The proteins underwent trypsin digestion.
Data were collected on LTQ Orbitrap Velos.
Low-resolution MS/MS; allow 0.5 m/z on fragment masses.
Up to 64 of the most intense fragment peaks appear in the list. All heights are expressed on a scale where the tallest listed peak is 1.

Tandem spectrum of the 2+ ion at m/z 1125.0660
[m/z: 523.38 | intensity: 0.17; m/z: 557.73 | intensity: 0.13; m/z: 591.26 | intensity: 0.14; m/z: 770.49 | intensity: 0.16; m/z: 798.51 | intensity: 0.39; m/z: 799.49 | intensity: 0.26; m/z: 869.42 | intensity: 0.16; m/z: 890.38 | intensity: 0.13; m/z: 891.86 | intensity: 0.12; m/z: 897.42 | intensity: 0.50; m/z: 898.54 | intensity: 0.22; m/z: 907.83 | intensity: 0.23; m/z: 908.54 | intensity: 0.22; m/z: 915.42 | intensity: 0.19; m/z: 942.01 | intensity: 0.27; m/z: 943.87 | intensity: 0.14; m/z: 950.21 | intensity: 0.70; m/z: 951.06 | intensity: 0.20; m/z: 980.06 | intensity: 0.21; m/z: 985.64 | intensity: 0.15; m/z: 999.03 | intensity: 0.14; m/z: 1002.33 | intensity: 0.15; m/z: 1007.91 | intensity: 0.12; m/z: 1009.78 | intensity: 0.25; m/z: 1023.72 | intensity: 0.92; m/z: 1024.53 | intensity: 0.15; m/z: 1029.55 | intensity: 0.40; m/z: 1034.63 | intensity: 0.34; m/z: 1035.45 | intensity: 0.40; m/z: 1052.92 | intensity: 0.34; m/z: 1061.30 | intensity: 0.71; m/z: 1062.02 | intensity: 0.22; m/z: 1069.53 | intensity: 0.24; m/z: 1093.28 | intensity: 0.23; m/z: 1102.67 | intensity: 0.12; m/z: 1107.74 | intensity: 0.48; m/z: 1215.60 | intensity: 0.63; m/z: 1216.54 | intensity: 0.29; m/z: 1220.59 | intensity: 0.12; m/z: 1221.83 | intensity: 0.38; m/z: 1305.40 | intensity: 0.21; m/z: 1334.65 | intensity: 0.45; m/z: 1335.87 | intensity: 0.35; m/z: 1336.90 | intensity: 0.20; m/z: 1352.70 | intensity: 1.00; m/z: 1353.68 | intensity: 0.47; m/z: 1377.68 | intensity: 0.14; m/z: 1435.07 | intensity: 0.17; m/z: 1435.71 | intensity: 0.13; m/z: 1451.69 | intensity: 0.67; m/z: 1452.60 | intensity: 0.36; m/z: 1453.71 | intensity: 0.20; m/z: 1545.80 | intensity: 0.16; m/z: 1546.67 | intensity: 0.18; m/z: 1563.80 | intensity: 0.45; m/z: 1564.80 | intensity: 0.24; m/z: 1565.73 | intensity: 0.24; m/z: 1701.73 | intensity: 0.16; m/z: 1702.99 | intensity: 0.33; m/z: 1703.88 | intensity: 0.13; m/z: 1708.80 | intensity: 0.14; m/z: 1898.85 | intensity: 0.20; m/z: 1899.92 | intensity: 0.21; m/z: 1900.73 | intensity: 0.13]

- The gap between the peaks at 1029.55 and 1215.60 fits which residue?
  The step is 186.05; tryptophan (W) has residue mass 186.08 and matches it.

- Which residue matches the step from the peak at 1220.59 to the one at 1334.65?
  Gap of 114.06 observed, consistent with residue mass 114.04 for asparagine (N).

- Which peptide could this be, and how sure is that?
  YAAELHLVHWNTKYGDFGK
Chance of being right: 99%
Close rivals: none in contention

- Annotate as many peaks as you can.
  y11: 1352.70
b17++: 1023.72
b16++: 950.21
y12: 1451.69
y10: 1215.60
b8: 897.42
y11 iso1: 1353.68
b11: 1334.65
b13: 1563.80
y9: 1029.55
b7: 798.51
y12 iso1: 1452.60
b9: 1034.63
y10 iso1: 1216.54
b7 iso1: 799.49
y13 iso1: 1565.73
y13: 1564.80
b8 iso1: 898.54
b16 iso1: 1899.92
b16: 1898.85
y8: 915.42
y5: 523.38
b13-H2O: 1545.80
a8: 869.42
a7: 770.49
y14: 1701.73
b14-H2O: 1708.80
y17-H2O++: 999.03
b12: 1435.71
b10: 1220.59

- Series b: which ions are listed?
  b7, b8, b9, b10, b11, b12, b13, b16 and b17.

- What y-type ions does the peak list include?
  y5, y8, y9, y10, y11, y12, y13 and y14.

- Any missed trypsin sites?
  Missed cleavages: 1; C-terminal to K13.

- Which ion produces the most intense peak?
  m/z 1352.70 is assigned as y11, that is, the last 11 residues (HWNTKYGDFGK), charge 1+.